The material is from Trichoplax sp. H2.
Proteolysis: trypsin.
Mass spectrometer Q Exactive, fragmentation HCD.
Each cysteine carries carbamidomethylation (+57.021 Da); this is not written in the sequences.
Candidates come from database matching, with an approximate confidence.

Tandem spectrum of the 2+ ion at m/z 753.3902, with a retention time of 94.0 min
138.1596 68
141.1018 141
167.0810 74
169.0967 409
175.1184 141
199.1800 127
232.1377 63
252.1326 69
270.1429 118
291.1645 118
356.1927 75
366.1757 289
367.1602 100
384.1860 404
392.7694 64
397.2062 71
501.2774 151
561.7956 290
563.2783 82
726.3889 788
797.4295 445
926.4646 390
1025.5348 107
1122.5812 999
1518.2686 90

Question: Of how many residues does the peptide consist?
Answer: Residue count: 15.

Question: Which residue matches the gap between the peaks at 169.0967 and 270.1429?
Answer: Gap of 101.0462 observed, consistent with residue mass 101.0477 for threonine (T).

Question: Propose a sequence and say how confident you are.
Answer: PATNPVEAPQPATGR, 99%

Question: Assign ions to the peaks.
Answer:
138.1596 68 ?
141.1018 141 a2
167.0810 74 ?
169.0967 409 b2
175.1184 141 y1
199.1800 127 ?
232.1377 63 y2
252.1326 69 b3-H2O
270.1429 118 b3
291.1645 118 ?
356.1927 75 a4
366.1757 289 b4-H2O
367.1602 100 b4-NH3
384.1860 404 b4
392.7694 64 ?
397.2062 71 int(PVEA)
501.2774 151 y5
561.7956 290 y11(2+)
563.2783 82 b6-NH3
726.3889 788 y7
797.4295 445 y8
926.4646 390 y9
1025.5348 107 y10
1122.5812 999 y11
1518.2686 90 ?

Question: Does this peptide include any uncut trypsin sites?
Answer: No.

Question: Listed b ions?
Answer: b2, b3 and b4.

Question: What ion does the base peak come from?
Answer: m/z 1122.5812, ion y11, the last 11 residues (PVEAPQPATGR), charge 1+.

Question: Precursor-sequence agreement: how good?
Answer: We calculate m/z 753.3890, so the error is +1.6 ppm.